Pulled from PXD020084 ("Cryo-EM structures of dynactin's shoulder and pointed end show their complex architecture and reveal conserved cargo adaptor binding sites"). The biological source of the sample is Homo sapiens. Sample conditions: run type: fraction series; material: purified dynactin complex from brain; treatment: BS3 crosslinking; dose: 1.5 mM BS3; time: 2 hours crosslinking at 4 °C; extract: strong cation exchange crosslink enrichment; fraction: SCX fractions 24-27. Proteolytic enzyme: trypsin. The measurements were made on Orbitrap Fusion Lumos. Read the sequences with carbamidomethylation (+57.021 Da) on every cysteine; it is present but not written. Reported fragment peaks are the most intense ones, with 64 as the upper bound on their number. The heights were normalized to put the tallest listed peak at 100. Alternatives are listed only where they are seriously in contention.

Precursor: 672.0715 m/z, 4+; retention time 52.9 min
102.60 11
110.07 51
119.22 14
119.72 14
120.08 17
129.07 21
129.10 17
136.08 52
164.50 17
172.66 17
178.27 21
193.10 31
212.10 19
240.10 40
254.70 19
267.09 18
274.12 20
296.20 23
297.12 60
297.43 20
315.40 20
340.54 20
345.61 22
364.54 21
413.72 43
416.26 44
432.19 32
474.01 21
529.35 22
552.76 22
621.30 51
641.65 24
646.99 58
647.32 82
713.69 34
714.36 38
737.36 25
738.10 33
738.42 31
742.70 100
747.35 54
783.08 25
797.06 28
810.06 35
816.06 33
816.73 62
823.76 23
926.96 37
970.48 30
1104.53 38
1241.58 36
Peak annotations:
* 110.07 = imm H
* 120.08 = imm F
* 136.08 = imm Y
* 212.10 = a2
* 240.10 = b2
* 297.12 = b3
* 413.72 = y7^2
* 416.26 = y4
* 529.35 = y5
* 552.76 = y9^2
* 621.30 = y10^2
* 646.99 = y16^3
* 647.32 = y16^3 M+1
* 713.69 = y18^3
* 742.70 = y19^3
* 797.06 = y20^3
* 816.06 = y21^3
* 1104.53 = y9
* 1241.58 = y10
Best match: (pyro)-QQGYSTVSHFNIVHYDCHLAAVR, probability 0.90
Elemental formula: C119H173N35O35S
Calculated monoisotopic mass: 2684.2554 Da
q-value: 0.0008
Protein match: E3 ubiquitin-protein ligase UBR4 (UBR4, Q5T4S7)
Location: 4874-4896
Neutral mass: 2684.257 Da